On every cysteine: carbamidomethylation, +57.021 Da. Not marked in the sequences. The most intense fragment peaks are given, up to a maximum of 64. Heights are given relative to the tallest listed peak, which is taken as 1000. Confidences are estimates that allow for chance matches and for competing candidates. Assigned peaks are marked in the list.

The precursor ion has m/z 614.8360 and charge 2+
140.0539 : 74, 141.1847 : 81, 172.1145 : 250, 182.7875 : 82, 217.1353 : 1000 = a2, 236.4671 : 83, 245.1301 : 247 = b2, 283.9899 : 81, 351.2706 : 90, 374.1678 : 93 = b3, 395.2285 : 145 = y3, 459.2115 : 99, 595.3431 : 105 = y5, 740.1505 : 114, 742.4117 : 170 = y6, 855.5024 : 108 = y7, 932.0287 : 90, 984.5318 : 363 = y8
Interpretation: MIELFSIFTK
Conf.: secure
Mods: none; Elemental formula: C59H93N11O15S; Calculated monoisotopic mass: 1227.6573 Da; Precursor error: +0.1 ppm; Explained intensity: 68%; Bonds covered: 5 of 9; Protein match: SRP54-type proteins GTP-binding domain-containing protein (CELE_F38A1.8, G4RYA5); Residues: 1-10; Protein's organism: Caenorhabditis elegans

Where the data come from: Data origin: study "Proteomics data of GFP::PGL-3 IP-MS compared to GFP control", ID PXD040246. Organism: Caenorhabditis elegans. The sample: material: embryos; treatment: heat stress (26 °C); extract: GFP-Trap immunoprecipitation. The proteins had been digested by trypsin. Setup: Orbitrap Exploris 480, HCD.